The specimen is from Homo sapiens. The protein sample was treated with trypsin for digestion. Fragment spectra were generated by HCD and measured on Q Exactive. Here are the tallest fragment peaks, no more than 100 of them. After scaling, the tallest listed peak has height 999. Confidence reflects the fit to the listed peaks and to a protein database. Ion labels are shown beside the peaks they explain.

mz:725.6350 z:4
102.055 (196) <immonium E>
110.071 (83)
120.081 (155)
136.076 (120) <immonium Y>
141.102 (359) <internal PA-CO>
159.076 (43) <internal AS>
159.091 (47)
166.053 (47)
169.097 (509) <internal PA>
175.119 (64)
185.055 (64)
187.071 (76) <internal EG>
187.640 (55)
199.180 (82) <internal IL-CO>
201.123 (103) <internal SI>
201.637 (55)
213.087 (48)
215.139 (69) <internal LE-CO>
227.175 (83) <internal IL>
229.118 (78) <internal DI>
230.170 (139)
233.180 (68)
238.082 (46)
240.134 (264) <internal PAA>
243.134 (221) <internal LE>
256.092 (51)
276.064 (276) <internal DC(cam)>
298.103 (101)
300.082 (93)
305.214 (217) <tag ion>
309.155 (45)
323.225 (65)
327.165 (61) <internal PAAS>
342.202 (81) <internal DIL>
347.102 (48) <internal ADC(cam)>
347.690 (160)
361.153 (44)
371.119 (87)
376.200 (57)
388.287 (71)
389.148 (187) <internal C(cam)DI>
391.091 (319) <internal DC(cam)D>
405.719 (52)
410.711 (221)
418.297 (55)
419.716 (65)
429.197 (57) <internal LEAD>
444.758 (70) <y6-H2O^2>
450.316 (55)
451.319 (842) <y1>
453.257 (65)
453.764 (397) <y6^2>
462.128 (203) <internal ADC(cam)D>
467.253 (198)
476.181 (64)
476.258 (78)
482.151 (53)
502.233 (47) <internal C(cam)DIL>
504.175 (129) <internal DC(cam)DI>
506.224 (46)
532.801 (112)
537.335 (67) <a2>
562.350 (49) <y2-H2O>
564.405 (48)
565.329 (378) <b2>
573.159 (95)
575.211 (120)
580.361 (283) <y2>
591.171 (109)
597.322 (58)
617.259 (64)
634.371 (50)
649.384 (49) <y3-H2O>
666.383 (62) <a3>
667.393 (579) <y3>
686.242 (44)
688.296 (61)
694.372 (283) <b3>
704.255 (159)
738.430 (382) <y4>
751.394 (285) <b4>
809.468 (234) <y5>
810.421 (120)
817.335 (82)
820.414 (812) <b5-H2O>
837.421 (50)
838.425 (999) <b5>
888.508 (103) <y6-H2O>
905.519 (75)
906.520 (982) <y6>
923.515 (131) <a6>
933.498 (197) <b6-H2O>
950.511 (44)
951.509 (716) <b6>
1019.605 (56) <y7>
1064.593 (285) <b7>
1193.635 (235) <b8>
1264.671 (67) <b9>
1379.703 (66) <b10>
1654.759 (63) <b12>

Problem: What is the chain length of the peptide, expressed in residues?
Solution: Its length is 21 residues.

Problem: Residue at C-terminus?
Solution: K, lysine.

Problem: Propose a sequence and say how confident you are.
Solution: (tmtpro)-PYEGSILEADC(cam)DILIPAASEK(tmtpro)
Chance of being right: 99%

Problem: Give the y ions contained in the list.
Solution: y1, y2, y3, y4, y5, y6 and y7.

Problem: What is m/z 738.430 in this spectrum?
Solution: For m/z 738.430, the assignment is y4: the last 4 residues (ASEK), charge 1+.